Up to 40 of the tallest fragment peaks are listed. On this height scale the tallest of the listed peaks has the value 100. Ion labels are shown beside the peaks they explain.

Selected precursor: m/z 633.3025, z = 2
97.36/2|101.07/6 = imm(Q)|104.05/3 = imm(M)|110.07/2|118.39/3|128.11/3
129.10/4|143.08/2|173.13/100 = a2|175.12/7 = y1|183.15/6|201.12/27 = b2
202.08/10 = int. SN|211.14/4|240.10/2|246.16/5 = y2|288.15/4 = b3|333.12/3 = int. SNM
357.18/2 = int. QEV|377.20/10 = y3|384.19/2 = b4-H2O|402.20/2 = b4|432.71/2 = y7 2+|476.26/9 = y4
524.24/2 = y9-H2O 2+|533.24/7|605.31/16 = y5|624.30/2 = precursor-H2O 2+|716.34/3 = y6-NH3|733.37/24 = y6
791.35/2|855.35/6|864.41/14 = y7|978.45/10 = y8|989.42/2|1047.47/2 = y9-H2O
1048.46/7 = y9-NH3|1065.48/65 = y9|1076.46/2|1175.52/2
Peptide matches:
1. TVSNMQEVMAR [almost certain, 99%]
Calculated monoisotopic mass: 1264.5904 Da
Precursor mass error: +0.0 ppm
Intensity explained: 88%
Protein: Glutamine--fructose-6-phosphate aminotransferase [isomerizing] (glmS, A1AZN7)
Location: 525-535
Observed mass: 1264.590 Da

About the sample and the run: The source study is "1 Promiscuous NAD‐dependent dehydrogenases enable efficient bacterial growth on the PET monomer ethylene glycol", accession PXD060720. The biological material was derived from Paracoccus denitrificans SD1. Experimental condition: material: cells. Proteins were cut into peptides with trypsin. Fragmentation: HCD; instrument: Orbitrap Exploris 480.